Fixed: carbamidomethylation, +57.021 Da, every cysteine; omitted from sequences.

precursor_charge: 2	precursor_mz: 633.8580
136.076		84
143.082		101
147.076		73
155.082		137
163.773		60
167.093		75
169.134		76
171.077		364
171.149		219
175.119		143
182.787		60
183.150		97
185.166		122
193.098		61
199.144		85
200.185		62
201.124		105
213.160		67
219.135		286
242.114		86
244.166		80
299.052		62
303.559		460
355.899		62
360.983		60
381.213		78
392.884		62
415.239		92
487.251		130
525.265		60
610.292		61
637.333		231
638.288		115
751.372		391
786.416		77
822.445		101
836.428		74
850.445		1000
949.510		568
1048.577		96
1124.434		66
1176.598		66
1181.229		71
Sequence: VLSAHENVVVVT
Confidence: 0.99
Theoretical neutral mass: 1265.6980 Da
Explained intensity: 51%
Bond coverage: 6 of 11
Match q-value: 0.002
Source protein: Carboxylic ester hydrolase (LOC100050685, A0A9L0SFT5)
Protein positions: 157-168
Organism: Equus caballus
Observed mass: 1265.701 Da
Termini: one end was not made by the enzyme
Interpreted peaks:
136.076		84 (unknown)
143.082		101 (unknown)
147.076		73 (unknown)
155.082		137 (unknown)
163.773		60 (unknown)
167.093		75 (unknown)
169.134		76 (unknown)
171.077		364 (unknown)
171.149		219 (int. VV-CO)
175.119		143 (unknown)
182.787		60 (unknown)
183.150		97 (unknown)
185.166		122 (a2)
193.098		61 (unknown)
199.144		85 (int. VV)
200.185		62 (unknown)
201.124		105 (y2-H2O)
213.160		67 (b2)
219.135		286 (y2)
242.114		86 (unknown)
244.166		80 (unknown)
299.052		62 (unknown)
303.559		460 (unknown)
355.899		62 (unknown)
360.983		60 (unknown)
381.213		78 (unknown)
392.884		62 (unknown)
415.239		92 (unknown)
487.251		130 (unknown)
525.265		60 (unknown)
610.292		61 (unknown)
637.333		231 (b6)
638.288		115 (unknown)
751.372		391 (b7)
786.416		77 (unknown)
822.445		101 (a8)
836.428		74 (unknown)
850.445		1000 (b8)
949.510		568 (b9)
1048.577		96 (b10)
1124.434		66 (unknown)
1176.598		66 (unknown)
1181.229		71 (unknown)

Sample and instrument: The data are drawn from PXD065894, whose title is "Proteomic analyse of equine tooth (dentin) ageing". Organism: Equus caballus. Experimental condition: material: dentin. The digest was prepared with trypsin. Instrument: Q Exactive HF.